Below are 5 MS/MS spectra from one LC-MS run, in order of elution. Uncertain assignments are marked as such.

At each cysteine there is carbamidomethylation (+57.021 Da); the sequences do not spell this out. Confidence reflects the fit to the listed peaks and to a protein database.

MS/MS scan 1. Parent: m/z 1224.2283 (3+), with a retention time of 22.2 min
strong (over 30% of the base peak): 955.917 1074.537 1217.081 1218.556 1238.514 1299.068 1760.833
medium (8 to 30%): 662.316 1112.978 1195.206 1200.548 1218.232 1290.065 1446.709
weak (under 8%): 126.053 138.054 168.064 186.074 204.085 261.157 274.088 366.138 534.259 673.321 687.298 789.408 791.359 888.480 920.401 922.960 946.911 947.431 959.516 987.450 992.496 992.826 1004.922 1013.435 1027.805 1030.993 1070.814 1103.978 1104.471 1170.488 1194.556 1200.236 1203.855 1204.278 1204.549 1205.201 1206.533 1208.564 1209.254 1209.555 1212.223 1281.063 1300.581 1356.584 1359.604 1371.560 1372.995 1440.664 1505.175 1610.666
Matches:
  LFAEEKAVADTRDQADGSRASVDSGSSEEQGGSSRA (confidence 0.90)
Molecular formula: C146H236N48O63
From protein: Polymeric immunoglobulin receptor (PIGR, P01833)
Explained peaks: y6 = 534.259, y7 = 662.316, y8 = 791.359, y9 = 920.401, y13 = 1238.514, y17 = 1610.666, y20 2+ = 955.917, y21 2+ = 1013.435, y23 2+ = 1112.978, y24 2+ = 1170.488, y26 2+ = 1299.068, y27 2+ = 1356.584, b2 = 261.157, b7 = 789.408, b8 = 888.480, b9 = 959.516, b10 = 1074.537, b13 = 1446.709, b16 = 1760.833, b19 2+ = 1030.993, b23 2+ = 1217.081, b28 2+ = 1440.664, b29 2+ = 1505.175, y20-H2O 2+ = 946.911, y21-NH3 2+ = 1004.922, y23-H2O 2+ = 1103.978, y23-NH3 2+ = 1104.471, y26-H2O 2+ = 1290.065, b23-NH3 2+ = 1208.564, precursor-H2O 3+ = 1218.232, precursor-NH3 3+ = 1218.556

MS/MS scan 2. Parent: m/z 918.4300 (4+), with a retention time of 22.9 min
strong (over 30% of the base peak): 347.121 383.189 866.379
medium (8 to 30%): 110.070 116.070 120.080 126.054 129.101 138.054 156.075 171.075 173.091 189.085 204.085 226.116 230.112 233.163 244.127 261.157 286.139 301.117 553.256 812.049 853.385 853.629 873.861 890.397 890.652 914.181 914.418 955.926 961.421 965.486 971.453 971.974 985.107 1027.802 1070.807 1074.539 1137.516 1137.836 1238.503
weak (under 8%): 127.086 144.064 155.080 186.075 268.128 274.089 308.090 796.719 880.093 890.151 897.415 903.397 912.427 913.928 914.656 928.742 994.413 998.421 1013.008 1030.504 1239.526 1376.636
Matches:
  LFAEEKAVADTRDQADGSRASVDSGSSEEQGGSSRA (confidence 0.60)
Explained peaks: y13 = 1238.503, y20 2+ = 955.926, y26 3+ = 866.379, y29 3+ = 961.421, y30 3+ = 985.107, y31 3+ = 1027.802, y32 3+ = 1070.807, y34 3+ = 1137.516, y34 4+ = 853.385, y35 4+ = 890.151, b2 = 261.157, b10 = 1074.539, y25-H2O 2+ = 1239.526, a2 = 233.163, precursor-H2O 4+ = 913.928, precursor-NH3 4+ = 914.181, internal-VAD = 286.139, imm. F = 120.080, y34 4+ iso1 = 853.629, y35 4+ iso1 = 890.397, y35 4+ iso2 = 890.652

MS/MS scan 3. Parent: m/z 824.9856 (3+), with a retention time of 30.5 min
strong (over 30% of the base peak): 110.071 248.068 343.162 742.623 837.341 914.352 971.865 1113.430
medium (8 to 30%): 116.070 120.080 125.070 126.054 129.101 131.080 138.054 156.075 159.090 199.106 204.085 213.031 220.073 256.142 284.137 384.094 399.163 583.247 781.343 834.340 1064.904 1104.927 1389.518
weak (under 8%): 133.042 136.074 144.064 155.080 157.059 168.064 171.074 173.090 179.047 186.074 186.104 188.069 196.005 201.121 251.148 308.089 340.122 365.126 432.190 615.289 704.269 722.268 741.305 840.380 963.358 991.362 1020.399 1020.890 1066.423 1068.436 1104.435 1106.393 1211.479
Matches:
  SCPWDCGEGGRCVDGRCVCW (confidence 0.90)
Molecular formula: C98H145N33O33S5
From protein: Tenascin-X (TNXB, P22105)
Explained peaks: y2 = 365.126, y6 = 837.341, y12 2+ = 741.305, y14 2+ = 834.340, y15 2+ = 914.352, y16 2+ = 971.865, y17 2+ = 1064.904, y18 2+ = 1113.430, y18 3+ = 742.623, b2 = 248.068, y16-NH3 2+ = 963.358, y18-H2O 2+ = 1104.435, y18-NH3 2+ = 1104.927, a2 = 220.073, internal-PW-CO = 256.142, internal-PW = 284.137, internal-PWD = 399.163, imm. C(cam) = 133.042, imm. W = 159.090

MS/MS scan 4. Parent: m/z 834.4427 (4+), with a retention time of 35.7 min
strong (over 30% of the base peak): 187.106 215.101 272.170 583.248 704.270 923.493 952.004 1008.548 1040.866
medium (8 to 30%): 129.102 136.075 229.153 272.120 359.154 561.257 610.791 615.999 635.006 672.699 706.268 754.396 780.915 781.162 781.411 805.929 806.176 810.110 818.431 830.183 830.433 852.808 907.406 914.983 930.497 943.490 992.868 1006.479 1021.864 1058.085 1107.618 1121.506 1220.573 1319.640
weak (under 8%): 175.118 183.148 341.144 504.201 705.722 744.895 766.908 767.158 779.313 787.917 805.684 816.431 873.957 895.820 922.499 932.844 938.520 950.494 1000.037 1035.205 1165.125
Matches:
  DVGSYQEKVDVVLGPIQLQTPPRREEEPR (confidence 0.99)
Molecular formula: C145H236N42O48
From protein: Scavenger receptor cysteine-rich domain-containing protein DMBT1 (DMBT1, Q9UGM3)
Explained peaks: y1 = 175.118, y2 = 272.170, y12 2+ = 754.396, y13 2+ = 818.431, y15 2+ = 923.493, y15 3+ = 615.999, y16 2+ = 952.004, y16 3+ = 635.006, y17 2+ = 1008.548, y17 3+ = 672.699, y18 2+ = 1058.085, y18 3+ = 705.722, y19 2+ = 1107.618, y20 2+ = 1165.125, y21 3+ = 810.110, y22 3+ = 852.808, y23 3+ = 895.820, y25 3+ = 992.868, y27 4+ = 780.915, y28 4+ = 805.684, b2 = 215.101, b3 = 272.120, b4 = 359.154, b7 = 779.313, b8 = 907.406, b9 = 1006.479, b10 = 1121.506, b10 2+ = 561.257, b11 = 1220.573, b11 2+ = 610.791, b12 = 1319.640, b27 3+ = 1021.864, y15-NH3 2+ = 914.983, y16-NH3 2+ = 943.490, y17-NH3 2+ = 1000.037, b4-H2O = 341.144, b5-H2O = 504.201, a2 = 187.106, precursor-NH3 4+ = 830.183, imm. Y = 136.075, y27 4+ iso1 = 781.162, y27 4+ iso2 = 781.411, y28 4+ iso1 = 805.929, y28 4+ iso2 = 806.176, precursor-NH3 4+ iso1 = 830.433

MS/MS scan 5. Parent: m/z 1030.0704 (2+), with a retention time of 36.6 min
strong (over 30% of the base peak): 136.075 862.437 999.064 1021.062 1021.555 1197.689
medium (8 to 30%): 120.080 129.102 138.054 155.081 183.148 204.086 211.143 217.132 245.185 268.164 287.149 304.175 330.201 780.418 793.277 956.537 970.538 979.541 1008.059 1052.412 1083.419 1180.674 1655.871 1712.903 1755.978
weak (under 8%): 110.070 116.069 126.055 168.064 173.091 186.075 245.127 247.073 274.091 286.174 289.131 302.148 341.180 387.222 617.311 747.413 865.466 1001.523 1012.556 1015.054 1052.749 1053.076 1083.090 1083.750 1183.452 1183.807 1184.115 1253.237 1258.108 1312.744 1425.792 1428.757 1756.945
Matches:
  FRSGSVIDQSRVLNLGPIT (confidence 0.99)
Molecular formula: C90H151N27O28
From protein: Uromodulin (UMOD, P07911)
Explained peaks: y3 = 330.201, y4 = 387.222, y11 = 1197.689, y13 = 1425.792, y17 = 1755.978, y18 2+ = 956.537, b2 = 304.175, b7 = 747.413, b8 = 862.437, b11 2+ = 617.311, b14 2+ = 780.418, b16 2+ = 865.466, b18 2+ = 970.538, y11-NH3 = 1180.674, b2-NH3 = 287.149, b13-NH3 = 1428.757, b15-NH3 = 1655.871, b16-NH3 = 1712.903, precursor-H2O 2+ = 1021.062, precursor-NH3 2+ = 1021.555, internal-GP = 155.081, internal-PI-CO = 183.148, internal-PI = 211.143, internal-LGP = 268.164, imm. F = 120.080

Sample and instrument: The biological material was derived from Homo sapiens. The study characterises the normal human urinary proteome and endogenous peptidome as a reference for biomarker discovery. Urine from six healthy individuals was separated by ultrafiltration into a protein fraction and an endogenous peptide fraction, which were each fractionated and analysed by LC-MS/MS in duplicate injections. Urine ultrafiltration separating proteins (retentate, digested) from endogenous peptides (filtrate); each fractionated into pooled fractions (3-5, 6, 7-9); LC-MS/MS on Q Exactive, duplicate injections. Experimental condition: material: urine; clinical group: healthy; extract: endogenous peptide fraction (ultrafiltrate); fraction: fraction 7-9; method: LC-MS/MS, Q Exactive. Method used for fragmentation: HCD.